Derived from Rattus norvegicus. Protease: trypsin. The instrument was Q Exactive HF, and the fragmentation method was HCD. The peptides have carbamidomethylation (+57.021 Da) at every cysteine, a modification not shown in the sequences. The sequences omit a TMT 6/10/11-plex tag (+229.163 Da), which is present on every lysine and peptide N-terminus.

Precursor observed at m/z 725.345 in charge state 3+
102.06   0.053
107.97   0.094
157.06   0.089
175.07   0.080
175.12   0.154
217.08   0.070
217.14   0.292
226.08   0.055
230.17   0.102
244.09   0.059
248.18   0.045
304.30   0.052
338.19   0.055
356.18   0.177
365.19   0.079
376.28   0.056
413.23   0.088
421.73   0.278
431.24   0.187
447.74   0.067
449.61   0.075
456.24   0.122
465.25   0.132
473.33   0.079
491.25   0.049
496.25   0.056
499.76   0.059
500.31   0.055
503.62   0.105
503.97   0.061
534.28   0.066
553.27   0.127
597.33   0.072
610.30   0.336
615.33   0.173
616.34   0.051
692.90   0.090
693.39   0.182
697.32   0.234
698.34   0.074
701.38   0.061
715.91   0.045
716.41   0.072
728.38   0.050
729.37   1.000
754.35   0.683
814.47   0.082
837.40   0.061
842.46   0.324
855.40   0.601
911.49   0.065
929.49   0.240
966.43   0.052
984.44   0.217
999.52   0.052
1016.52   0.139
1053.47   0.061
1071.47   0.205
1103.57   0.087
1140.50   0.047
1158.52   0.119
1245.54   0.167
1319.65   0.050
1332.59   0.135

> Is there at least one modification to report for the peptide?
None to report.

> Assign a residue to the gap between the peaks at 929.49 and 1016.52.
The distance between the peaks is 87.03, which fits the residue mass of serine (S), 87.03.

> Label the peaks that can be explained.
175.12 -> y1 +R, 338.19 -> y2 +Y, 496.25 -> y4 +GT, 553.27 -> y5 +G, 610.30 -> y6 +G, 697.32 -> y7 +S, 754.35 -> y8 +G, 855.40 -> y9 +T, 984.44 -> y10 +E, 1071.47 -> y11 +S, 1158.52 -> y12 +S, 1245.54 -> y13 +S, 1332.59 -> y14 +S, 431.24 -> b2 +NS, 615.33 -> b4 +PS, 729.37 -> b5 +N, 842.46 -> b6 +L, 929.49 -> b7 +S, 1016.52 -> b8 +S, 1103.57 -> b9 +S, 1319.65 -> b11 +SE, 837.40 -> y9-18, 966.43 -> y10-18, 1053.47 -> y11-18, 1140.50 -> y12-18, 911.49 -> b7-18, 500.31 -> a3, 701.38 -> a5, 157.06 -> internal SS-18, 175.07 -> internal SS, 217.08 -> internal SE, 102.06 -> imm. E, 230.17 -> cleaved tag

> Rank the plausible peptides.
NSPSNLSSSSETGSGGGTYR, 99%